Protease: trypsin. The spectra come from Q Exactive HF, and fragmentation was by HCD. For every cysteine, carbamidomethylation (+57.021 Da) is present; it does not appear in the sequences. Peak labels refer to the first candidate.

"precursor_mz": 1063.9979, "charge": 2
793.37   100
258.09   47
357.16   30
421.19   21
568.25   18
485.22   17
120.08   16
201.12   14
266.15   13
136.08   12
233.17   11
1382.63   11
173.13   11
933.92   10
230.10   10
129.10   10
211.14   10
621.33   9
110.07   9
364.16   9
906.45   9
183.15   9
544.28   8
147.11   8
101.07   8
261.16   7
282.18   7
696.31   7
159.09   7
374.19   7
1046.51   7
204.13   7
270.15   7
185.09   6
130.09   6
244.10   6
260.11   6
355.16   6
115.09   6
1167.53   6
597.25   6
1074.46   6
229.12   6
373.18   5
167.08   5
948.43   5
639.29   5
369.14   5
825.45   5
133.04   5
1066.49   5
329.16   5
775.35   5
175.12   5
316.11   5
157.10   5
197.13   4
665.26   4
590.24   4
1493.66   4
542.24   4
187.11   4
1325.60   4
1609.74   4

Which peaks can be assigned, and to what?
- 793.37: y8
- 258.09: int. PC
- 357.16: int. PCV
- 421.19: y4
- 568.25: y5
- 485.22: int. PCVQ
- 120.08: Imm-F
- 233.17: a2
- 1382.63: y14
- 933.92: y18++
- 230.10: int. PC-CO
- 129.10: y1-H2O
- 211.14: int. IP
- 364.16: y3
- 906.45: y9
- 183.15: int. IP-CO
- 147.11: y1
- 101.07: Imm-Q
- 261.16: b2
- 696.31: y7
- 204.13: y2
- 130.09: y1-NH3
- 260.11: int. CV
- 1167.53: y11
- 639.29: y6
- 133.04: Imm-C(cam)
- 1066.49: y10
- 590.24: int. PGAFGC
- 1493.66: y15-NH3
- 542.24: int. PCVQG
- 187.11: y2-NH3
- 1325.60: y13
- 1609.74: y16

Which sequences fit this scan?
* LFPCVQGGTTCIPGAFGCGK	99%

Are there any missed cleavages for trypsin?
No.